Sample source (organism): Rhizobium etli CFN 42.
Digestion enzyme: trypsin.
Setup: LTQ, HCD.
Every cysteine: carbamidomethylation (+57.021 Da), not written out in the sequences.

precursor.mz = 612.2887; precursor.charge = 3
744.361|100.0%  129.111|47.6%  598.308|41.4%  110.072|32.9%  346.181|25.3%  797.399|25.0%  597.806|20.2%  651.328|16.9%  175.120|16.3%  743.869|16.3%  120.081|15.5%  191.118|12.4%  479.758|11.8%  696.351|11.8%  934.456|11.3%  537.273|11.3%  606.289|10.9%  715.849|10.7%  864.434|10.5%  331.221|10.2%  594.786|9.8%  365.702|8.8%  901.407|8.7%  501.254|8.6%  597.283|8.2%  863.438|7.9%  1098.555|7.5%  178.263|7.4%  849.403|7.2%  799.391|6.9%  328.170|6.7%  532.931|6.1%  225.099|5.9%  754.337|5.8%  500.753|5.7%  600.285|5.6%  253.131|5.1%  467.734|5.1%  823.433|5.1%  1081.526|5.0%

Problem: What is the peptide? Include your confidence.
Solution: HSELDTAFHTVMYQR (prob. 99%)

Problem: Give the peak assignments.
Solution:
m/z 175.120: y1
m/z 597.283: y4
m/z 696.351: y5
m/z 797.399: y6
m/z 934.456: y7
m/z 467.734: y7(2+)
m/z 1081.526: y8
m/z 849.403: y14(2+)
m/z 225.099: b2
m/z 754.337: b7
m/z 901.407: b8
m/z 606.289: p-18(3+)
m/z 110.072: H immonium
m/z 120.081: F immonium